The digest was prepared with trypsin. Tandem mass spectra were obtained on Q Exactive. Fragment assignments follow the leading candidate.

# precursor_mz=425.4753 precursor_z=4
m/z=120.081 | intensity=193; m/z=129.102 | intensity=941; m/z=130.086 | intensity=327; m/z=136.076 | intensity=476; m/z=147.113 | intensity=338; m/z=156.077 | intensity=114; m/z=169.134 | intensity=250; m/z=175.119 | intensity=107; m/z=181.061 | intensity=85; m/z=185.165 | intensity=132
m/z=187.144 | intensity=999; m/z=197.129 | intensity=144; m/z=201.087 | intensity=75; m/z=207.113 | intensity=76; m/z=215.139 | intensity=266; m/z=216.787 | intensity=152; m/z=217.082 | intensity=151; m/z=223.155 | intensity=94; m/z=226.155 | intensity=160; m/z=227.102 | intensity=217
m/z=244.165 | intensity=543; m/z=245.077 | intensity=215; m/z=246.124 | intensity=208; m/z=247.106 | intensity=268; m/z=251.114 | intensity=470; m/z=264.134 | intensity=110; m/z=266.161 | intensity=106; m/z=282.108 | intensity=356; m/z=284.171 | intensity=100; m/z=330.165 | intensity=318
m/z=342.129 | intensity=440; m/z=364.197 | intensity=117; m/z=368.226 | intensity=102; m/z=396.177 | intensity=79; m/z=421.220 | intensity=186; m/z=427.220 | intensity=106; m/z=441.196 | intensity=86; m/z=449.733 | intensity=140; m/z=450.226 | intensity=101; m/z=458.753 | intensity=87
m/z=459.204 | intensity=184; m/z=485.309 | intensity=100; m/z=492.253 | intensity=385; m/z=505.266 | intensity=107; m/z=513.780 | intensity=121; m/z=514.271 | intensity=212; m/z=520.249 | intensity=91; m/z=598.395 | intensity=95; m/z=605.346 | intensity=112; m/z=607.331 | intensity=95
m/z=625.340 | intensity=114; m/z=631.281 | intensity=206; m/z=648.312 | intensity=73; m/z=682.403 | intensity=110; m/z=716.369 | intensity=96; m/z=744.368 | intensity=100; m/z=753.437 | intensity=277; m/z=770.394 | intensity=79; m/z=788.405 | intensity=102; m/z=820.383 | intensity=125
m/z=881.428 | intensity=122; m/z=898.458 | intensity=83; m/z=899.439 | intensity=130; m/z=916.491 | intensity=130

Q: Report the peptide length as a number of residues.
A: 14 residues.

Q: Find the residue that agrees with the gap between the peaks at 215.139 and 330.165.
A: Observed 115.026, residue mass 115.027, matched to aspartate (D).

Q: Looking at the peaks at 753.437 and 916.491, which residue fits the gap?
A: A gap of 163.054 fits tyrosine (Y), residue mass 163.063.

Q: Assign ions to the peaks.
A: 187.144 a2 | 129.102 y1-H2O | 136.076 immonium Y | 342.129 int DEP | 147.113 y1 | 130.086 y1-NH3 | 330.165 b3 | 753.437 y6 | 215.139 b2 | 514.271 y8-NH3++ | 421.220 parent-NH3++++ | 459.204 b4 | 197.129 b2-H2O | 916.491 y7 | 513.780 y8-H2O++ | 682.403 y5 | 266.161 y2-H2O | 284.171 y2 | 520.249 int YAER | 458.753 y7++ | 441.196 b4-H2O

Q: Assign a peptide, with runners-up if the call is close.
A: TIDEPVQYAERIHK, 99%

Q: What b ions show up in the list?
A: b2, b3 and b4.

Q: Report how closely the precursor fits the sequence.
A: Expected m/z 425.4757; deviation -0.9 ppm.

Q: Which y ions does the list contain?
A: y1, y2, y5, y6 and y7.